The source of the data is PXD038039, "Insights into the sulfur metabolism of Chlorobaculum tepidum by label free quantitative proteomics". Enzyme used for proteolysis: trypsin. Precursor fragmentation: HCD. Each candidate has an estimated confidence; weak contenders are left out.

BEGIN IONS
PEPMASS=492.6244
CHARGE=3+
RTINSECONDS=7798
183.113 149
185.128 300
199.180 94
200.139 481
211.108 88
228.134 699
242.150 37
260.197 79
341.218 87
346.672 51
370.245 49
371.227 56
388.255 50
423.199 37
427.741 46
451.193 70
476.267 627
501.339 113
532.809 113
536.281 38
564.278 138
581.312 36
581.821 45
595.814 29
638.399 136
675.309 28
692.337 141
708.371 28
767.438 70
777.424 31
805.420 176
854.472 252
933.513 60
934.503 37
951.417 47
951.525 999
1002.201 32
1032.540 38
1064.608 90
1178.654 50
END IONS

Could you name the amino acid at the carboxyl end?
Lysine [K].

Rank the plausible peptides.
ALINLPSEHLQLK
Probability correct: 0.99
Other contenders: none close

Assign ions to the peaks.
y2 = 260.197, y3 = 388.255, y4 = 501.339, y5 = 638.399, y6 = 767.438, y7 = 854.472, y7++ = 427.741, y8 = 951.525, y8++ = 476.267, y9 = 1064.608, y9++ = 532.809, y10 = 1178.654, b2 = 185.128, y3-H2O = 370.245, y3-NH3 = 371.227, y8-H2O = 933.513, y8-NH3 = 934.503, y10-NH3++ = 581.312, int(IN-CO) = 200.139, int(IN) = 228.134, int(LQ) = 242.150, int(LIN) = 341.218, int(PSEH) = 451.193, int(PSEHL) = 564.278, int(PSEHLQ) = 692.337

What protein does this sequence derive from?
Partitioning protein, ParB family (CT1851, Q8KBD7), residues 195 to 207.

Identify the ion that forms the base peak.
The peak at m/z 951.525 is assigned to y8, which represents the last 8 residues (PSEHLQLK), charge 1+.

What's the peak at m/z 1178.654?
Ion: y10. m/z: 1178.654. Corresponds to the last 10 residues (NLPSEHLQLK), charge 1+.